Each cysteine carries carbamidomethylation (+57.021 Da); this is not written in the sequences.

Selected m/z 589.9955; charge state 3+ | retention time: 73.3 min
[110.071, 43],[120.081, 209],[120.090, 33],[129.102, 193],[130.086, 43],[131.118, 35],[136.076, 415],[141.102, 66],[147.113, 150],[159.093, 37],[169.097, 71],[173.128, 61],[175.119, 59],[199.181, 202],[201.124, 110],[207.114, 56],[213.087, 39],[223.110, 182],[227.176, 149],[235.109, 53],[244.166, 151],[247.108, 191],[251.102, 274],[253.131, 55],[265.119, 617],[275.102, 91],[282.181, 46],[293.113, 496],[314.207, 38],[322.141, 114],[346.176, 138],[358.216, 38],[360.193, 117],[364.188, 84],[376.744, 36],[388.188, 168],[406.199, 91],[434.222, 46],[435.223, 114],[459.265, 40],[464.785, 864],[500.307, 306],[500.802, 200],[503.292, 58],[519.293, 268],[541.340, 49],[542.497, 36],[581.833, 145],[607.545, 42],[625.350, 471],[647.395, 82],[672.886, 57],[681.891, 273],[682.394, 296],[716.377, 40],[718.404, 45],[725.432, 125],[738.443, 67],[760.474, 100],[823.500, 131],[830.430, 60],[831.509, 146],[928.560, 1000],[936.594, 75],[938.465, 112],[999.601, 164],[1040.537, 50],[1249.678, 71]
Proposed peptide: EYILSYAPALKPFGAK
Certainty: firm
Other candidates: none
Monoisotopic mass: 1766.9607 Da
Matched intensity: 81%
Backbone bonds with an ion: 10 of 15
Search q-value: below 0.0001
From protein: Fibronectin type III domain-containing protein 1 (Fndc1, A0A6I8MWX0)
Position in protein: 391-406
Organism: Mus musculus
Precursor neutral mass: 1766.965 Da
Stretches of unproven order: E1-Y2, L4-S5, P12-A15
Peaks accounted for: 120.081 -> Imm-F, 129.102 -> y1-H2O, 130.086 -> y1-NH3, 136.076 -> Imm-Y, 141.102 -> internal-AP-CO, 147.113 -> y1, 169.097 -> internal-AP, 199.181 -> internal-IL-CO, 201.124 -> y2-NH3, 207.114 -> internal-YA-CO, 223.110 -> internal-SY-CO, 227.176 -> internal-IL, 235.109 -> internal-YA, 251.102 -> internal-SY, 265.119 -> a2, 275.102 -> b2-H2O, 282.181 -> internal-PAL, 293.113 -> b2, 314.207 -> internal-ILS, 322.141 -> internal-SYA, 346.176 -> internal-LSY-H2O, 364.188 -> internal-LSY, 388.188 -> b3-H2O, 406.199 -> b3, 435.223 -> internal-LSYA, 464.785 -> y9²⁺, 500.307 -> y10²⁺, 519.293 -> y5, 581.833 -> y11²⁺, 625.350 -> b11²⁺, 647.395 -> y6, 672.886 -> y13-H2O²⁺, 681.891 -> y13²⁺, 682.394 -> y13²⁺ M+1, 738.443 -> y14²⁺, 760.474 -> y7, 831.509 -> y8, 928.560 -> y9, 999.601 -> y10, 1249.678 -> b11

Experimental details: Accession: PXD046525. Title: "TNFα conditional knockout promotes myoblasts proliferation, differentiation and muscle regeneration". The sample analysed here came from Mus musculus. Conditions of this sample: material: primary myoblasts; genotype: floxed control (Tnf flox); time: 2 days differentiation; extract: nuclear protein fraction. Digestion protease: trypsin. Data were collected with HCD fragmentation on Orbitrap Exploris 480.